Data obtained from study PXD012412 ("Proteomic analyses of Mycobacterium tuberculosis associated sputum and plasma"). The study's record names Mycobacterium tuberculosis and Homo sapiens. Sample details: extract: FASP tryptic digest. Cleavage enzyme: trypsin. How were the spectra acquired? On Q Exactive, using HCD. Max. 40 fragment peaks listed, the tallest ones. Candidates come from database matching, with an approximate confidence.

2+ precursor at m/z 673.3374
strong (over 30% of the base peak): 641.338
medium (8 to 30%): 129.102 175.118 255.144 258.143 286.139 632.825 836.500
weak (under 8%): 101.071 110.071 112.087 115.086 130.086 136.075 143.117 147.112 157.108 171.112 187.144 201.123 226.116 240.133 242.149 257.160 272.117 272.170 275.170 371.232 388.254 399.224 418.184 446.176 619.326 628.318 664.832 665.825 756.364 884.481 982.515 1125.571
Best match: RC(cam)EPIAM(ox)TVPR
Conf.: 0.90
Calculated monoisotopic mass: 1344.6642 Da | Error: -3.0 ppm | Backbone bonds with an ion: 4 of 10 | Source protein: Coronin-1A (CORO1A, P31146) | Taxon: Homo sapiens | Neutral mass: 1344.660 Da
Peak assignments:
m/z 641.34: precursor-CH4SO++
m/z 255.14: y2-NH3
m/z 175.12: y1
m/z 836.50: y8-CH4SO
m/z 446.18: b3
m/z 619.33: y5
m/z 272.17: y2
m/z 112.09: immonium R-NH3
m/z 157.11: y1-H2O
m/z 664.83: precursor-NH3++
m/z 1125.57: y10-CH4SO
m/z 418.18: a3